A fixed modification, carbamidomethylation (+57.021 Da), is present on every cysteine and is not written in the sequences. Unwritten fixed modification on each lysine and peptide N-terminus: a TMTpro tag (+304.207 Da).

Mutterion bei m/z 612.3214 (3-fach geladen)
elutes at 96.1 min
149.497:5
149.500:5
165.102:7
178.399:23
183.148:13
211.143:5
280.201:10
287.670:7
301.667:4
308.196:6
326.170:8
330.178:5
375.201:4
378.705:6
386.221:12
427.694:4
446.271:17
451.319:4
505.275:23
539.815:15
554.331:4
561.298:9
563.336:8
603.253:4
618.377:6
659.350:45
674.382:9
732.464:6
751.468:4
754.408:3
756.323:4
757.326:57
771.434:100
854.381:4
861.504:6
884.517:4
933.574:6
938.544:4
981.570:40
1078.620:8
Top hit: MS(ph)PGPPIPLDIASR (0.99)
PTMs: phosphorylation on S2
Calculated mass: 1833.9385 Da
Error: +2.1 ppm
Matched intensity: 74%
Source protein: Transcription factor HIVEP2 (HIVEP2, P31629)
Neutral mass: 1833.942 Da
Peak labels: 446.271 -> y(4), 561.298 -> y(5), 674.382 -> y(6), 771.434 -> y(7), 386.221 -> y(7)^2+, 884.517 -> y(8), 981.570 -> y(9), 1078.620 -> y(10), 539.815 -> y(10)^2+, 603.253 -> b(2), 757.326 -> b(4), 854.381 -> b(5), 754.408 -> y(7)-NH3, 505.275 -> b(2)-H3PO4, 659.350 -> b(4)-H3PO4, 183.148 -> int PI-CO, 211.143 -> int PI, 308.196 -> int PPI, 326.170 -> int PLD

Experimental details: Sample from Homo sapiens. Conditions of this sample: extract: phosphopeptide enrichment (Fe-NTA). Digestion protease: trypsin. Acquired on Orbitrap Fusion Lumos with HCD.